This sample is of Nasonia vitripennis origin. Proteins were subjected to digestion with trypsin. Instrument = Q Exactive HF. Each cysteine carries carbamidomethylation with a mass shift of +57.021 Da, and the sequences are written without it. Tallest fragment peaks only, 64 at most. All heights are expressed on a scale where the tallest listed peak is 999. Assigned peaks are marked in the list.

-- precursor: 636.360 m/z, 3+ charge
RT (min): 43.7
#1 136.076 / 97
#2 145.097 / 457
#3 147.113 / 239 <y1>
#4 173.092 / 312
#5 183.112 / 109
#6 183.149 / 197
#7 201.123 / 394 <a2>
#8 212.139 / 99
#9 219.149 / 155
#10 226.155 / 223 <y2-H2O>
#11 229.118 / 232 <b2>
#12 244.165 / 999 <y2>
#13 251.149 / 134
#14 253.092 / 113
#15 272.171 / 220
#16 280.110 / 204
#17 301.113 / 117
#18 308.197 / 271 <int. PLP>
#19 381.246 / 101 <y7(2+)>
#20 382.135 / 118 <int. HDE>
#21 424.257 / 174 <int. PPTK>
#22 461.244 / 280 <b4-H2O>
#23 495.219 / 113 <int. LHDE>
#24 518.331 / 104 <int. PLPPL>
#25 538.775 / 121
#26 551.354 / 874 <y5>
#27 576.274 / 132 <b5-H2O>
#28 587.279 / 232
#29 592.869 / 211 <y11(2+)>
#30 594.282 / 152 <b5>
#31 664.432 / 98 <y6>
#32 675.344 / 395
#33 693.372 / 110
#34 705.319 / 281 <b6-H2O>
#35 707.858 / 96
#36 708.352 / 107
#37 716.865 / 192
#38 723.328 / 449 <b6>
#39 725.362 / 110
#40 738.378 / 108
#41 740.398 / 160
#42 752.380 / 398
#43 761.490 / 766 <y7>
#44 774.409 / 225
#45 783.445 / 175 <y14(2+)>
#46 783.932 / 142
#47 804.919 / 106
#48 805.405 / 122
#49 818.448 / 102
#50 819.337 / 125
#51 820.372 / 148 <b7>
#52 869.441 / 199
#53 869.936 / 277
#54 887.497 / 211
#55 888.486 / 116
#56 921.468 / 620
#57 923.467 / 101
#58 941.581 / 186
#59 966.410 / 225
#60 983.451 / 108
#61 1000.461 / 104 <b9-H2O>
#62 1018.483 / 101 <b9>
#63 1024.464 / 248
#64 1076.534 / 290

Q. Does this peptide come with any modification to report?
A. No, none.

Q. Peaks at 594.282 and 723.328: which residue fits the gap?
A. The gap amounts to 129.046; the matching residue is glutamate (E) at residue mass 129.043.

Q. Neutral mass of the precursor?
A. 1906.058 Da, the result of (m/z minus 1.00728) times 3.

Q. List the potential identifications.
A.
#1 EVLHDEPPTKPLPPLPK	99%

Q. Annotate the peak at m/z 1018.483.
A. Assignment for m/z 1018.483: b9, i.e. the first 9 residues (EVLHDEPPT), charge 1+.

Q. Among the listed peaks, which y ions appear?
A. y1, y2, y5, y6, y7, y11 and y14.

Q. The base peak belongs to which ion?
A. m/z 244.165, ion y2, the last 2 residues (PK), charge 1+.

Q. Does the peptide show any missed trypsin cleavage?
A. None were missed.